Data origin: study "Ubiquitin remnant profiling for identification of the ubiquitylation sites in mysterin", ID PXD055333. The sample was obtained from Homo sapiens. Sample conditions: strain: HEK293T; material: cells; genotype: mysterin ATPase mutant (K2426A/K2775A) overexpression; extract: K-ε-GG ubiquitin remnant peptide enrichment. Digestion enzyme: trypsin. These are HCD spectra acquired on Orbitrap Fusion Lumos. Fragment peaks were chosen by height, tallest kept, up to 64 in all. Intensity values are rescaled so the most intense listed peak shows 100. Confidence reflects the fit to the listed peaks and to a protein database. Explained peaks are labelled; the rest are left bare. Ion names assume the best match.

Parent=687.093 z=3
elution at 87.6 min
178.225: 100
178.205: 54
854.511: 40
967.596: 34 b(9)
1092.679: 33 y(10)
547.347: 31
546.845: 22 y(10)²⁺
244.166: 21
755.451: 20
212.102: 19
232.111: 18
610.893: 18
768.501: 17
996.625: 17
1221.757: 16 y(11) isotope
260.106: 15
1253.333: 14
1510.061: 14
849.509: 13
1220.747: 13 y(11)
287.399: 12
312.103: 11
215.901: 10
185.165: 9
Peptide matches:
1) GLEKAKVIQPDGVLLLLPR (confidence 60%)
2) other (confidence 40%)
Precursor neutral mass: 2058.257 Da